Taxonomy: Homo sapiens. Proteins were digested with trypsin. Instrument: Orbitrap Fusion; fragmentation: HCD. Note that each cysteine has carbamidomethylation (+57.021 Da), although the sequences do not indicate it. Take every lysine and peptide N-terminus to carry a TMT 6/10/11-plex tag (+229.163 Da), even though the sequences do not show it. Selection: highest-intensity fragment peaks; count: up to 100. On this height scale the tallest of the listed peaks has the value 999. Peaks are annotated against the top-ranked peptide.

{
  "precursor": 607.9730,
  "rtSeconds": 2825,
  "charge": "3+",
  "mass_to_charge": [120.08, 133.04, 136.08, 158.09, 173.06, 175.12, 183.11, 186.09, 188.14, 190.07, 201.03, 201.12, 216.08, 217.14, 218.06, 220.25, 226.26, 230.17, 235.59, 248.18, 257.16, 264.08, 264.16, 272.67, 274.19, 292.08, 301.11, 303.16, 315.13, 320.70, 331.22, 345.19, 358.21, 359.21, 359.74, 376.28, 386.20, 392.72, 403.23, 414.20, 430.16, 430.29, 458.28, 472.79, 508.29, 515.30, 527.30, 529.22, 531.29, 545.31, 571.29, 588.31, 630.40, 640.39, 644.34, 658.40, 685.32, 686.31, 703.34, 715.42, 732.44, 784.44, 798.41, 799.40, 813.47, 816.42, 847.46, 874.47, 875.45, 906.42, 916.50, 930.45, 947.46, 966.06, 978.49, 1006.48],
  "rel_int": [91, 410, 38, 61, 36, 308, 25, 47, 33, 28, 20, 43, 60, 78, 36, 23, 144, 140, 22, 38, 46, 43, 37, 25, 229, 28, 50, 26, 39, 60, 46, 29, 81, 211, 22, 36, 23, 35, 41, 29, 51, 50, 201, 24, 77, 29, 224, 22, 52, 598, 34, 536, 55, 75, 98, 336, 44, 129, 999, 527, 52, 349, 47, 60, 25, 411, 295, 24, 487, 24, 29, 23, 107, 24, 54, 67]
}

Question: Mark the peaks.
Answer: [(175.12, "y1 +R"), (274.19, "y2 +V"), (403.23, "y3 +E"), (531.29, "y4 +Q"), (588.31, "y5 +G"), (703.34, "y6 +N(deam)"), (816.42, "y7 +L"), (947.46, "y8 +M"), (359.21, "b1 +E"), (458.28, "b2 +V"), (545.31, "b3 +S"), (658.40, "b4 +L"), (715.42, "b5 +G"), (875.45, "b6 +C"), (1006.48, "b7 +M"), (158.09, "y1-NH3"), (257.16, "y2-NH3"), (386.20, "y3-NH3"), (571.29, "y5-NH3"), (685.32, "y6-H2O"), (686.31, "y6-NH3"), (798.41, "y7-H2O"), (527.30, "b3-H2O"), (640.39, "b4-H2O"), (331.22, "a1"), (430.29, "a2"), (630.40, "a4"), (847.46, "a6"), (978.49, "a7"), (173.06, "internal-N(deam)G"), (183.11, "internal-SL-H2O"), (186.09, "internal-GQ"), (190.07, "internal-GC-CO"), (201.12, "internal-SL"), (218.06, "internal-GC"), (264.08, "internal-CM-CO"), (292.08, "internal-CM"), (301.11, "internal-N(deam)GQ"), (315.13, "internal-GQE"), (414.20, "internal-LN(deam)GQ"), (430.16, "internal-N(deam)GQE"), (133.04, "C(cam) immonium"), (230.17, "cleaved tag")]

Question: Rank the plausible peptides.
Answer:
  EVSLGCMLN(deam)GQEVR [99%]

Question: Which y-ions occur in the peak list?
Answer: y1, y2, y3, y4, y5, y6, y7 and y8.

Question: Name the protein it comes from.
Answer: Beta-2-syntrophin (SNTB2, Q13425), residues 445 to 458.

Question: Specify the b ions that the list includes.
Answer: b1, b2, b3, b4, b5, b6 and b7.

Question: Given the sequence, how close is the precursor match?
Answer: Error +0.4 ppm vs. calculated m/z 607.9727.